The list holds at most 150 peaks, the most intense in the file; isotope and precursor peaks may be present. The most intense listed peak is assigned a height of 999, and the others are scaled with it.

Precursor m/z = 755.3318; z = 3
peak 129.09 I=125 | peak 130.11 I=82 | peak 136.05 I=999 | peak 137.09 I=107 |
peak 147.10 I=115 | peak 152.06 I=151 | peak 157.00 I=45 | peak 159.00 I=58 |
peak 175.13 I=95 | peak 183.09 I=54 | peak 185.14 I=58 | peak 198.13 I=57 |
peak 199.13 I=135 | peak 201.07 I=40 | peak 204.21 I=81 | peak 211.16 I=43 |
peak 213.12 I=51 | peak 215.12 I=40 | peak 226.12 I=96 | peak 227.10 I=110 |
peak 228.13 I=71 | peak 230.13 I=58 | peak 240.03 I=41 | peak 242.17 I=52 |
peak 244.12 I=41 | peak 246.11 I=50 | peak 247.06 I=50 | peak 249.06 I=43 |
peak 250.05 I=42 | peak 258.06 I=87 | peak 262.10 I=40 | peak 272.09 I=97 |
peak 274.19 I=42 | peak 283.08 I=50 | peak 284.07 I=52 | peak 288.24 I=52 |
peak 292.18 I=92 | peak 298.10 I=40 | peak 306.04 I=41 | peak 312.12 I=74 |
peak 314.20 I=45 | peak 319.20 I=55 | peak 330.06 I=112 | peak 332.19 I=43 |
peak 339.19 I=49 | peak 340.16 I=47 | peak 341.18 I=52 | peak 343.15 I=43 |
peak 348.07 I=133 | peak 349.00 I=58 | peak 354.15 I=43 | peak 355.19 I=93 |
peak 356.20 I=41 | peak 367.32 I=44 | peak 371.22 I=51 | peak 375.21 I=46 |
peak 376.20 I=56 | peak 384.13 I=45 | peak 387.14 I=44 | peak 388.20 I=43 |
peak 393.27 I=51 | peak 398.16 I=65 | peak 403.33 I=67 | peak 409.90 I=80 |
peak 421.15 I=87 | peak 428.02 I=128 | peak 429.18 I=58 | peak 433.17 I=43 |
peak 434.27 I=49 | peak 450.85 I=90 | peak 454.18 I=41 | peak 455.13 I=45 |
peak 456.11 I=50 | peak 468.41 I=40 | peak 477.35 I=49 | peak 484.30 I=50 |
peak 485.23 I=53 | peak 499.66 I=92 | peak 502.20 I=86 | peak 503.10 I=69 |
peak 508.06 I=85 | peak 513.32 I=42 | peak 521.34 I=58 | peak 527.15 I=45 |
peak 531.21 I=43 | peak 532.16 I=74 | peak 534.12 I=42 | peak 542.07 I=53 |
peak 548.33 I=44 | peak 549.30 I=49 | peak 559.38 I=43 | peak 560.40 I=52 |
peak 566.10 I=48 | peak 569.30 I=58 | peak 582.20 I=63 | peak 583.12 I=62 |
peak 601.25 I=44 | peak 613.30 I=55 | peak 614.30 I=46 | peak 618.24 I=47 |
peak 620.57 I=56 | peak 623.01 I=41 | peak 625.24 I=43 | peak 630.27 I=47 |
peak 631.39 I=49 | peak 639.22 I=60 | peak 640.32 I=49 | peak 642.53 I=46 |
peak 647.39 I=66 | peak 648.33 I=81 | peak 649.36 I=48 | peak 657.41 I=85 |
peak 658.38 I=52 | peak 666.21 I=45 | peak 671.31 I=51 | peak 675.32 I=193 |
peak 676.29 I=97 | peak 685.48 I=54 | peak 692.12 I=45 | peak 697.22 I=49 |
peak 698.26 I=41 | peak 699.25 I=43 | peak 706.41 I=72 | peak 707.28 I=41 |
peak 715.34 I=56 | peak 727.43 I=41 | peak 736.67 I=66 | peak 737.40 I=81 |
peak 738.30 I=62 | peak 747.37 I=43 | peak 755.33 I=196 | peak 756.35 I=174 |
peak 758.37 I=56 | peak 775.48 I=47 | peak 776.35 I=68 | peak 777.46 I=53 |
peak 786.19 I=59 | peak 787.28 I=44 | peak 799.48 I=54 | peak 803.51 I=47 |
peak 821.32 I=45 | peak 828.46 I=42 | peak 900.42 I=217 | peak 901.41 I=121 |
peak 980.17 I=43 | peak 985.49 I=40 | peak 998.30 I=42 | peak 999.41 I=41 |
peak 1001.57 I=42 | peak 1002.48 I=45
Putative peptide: ILQEYQVQYTPQGDS(ph)DDGK
Est. probability: 98%
Modified residues: phosphorylation on S15; Formula: C94H143N24O39P; Calculated monoisotopic mass: 2262.9682 Da; Explained intensity: 25%; Bond coverage: 9 of 18; Protein match: Glutaminase kidney isoform, mitochondrial (Gls, D3Z7P3); Protein positions: 643-661; Species: Mus musculus; Measured neutral mass: 2262.974 Da
Interpreted peaks: [(129.09, "y1-H2O"), (136.05, "Imm-Y"), (147.10, "y1"), (199.13, "a2"), (204.21, "y2"), (227.10, "b2"), (319.20, "y3"), (355.19, "b3"), (450.85, "y9-H3PO4++"), (484.30, "b4"), (499.66, "y9++"), (601.25, "y5"), (618.24, "y6-H3PO4"), (675.32, "y7-H3PO4"), (676.29, "y7-H3PO4 isotope"), (900.42, "y9-H3PO4"), (998.30, "y9"), (1002.48, "b8")]

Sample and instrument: Sample species: Mus musculus. Recorded on Orbitrap Fusion Lumos. MS2 resolution: low (0.5 m/z tolerance).